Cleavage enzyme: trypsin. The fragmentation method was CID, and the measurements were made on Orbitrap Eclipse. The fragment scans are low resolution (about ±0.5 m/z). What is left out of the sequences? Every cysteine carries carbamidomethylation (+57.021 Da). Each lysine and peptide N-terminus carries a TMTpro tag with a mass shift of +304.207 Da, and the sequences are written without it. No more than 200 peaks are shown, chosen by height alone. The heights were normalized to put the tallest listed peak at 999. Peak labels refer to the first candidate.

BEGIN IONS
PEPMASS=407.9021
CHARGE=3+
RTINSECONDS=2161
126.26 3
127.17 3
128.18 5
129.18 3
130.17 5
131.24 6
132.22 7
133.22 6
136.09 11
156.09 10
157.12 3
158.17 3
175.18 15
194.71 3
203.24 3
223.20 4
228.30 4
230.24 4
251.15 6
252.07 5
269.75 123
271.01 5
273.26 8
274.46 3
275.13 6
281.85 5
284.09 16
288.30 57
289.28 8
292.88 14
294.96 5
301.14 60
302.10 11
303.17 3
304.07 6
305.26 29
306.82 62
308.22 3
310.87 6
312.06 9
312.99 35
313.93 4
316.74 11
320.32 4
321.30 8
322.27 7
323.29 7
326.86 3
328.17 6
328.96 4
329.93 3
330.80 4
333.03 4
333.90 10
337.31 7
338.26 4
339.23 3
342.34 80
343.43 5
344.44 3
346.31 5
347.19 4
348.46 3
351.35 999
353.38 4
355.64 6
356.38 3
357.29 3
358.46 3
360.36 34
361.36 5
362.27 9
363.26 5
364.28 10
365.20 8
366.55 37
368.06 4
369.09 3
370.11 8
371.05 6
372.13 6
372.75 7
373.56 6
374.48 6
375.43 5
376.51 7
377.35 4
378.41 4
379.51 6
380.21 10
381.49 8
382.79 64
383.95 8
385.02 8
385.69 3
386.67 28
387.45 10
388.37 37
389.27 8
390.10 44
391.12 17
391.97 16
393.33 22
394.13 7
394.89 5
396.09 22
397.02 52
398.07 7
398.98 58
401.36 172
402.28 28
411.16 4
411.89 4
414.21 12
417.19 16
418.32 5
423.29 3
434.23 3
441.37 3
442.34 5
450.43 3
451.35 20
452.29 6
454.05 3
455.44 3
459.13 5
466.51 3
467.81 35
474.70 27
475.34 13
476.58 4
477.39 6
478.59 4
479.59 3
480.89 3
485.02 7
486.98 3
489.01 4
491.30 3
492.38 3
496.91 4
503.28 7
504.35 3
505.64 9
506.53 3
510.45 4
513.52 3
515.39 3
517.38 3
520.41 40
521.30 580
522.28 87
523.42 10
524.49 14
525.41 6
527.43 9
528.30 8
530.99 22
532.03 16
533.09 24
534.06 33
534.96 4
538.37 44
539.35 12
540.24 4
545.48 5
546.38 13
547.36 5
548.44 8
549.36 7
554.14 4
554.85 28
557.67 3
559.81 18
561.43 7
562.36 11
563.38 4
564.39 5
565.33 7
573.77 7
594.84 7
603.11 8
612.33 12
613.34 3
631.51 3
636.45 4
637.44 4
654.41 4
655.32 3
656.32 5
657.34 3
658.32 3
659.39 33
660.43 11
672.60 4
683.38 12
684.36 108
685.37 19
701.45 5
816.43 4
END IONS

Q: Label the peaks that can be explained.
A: 288.30 is y2 +LR; 401.36 is y3 +I; 538.37 is y4 +H; 269.75 is y4(2+); 351.35 is y5(2+) +Y; 521.30 is b2 +TD; 684.36 is b3 +Y; 467.81 is b5(2+) +HI; 402.28 is y3 13C; 522.28 is b2 13C; 539.35 is y4 13C; 685.37 is b3 13C

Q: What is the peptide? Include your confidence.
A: TDYHILR
Match confidence: 98%
Alternatives: -

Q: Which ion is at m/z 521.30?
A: Identity of m/z 521.30: b2 - the first 2 residues (TD), charge 1+.

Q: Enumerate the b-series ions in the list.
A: b2, b3 and b5.

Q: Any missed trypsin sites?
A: None present.

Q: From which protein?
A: Chromodomain-helicase-DNA-binding protein 9 (CHD9, Q3L8U1), residues 1982 to 1988.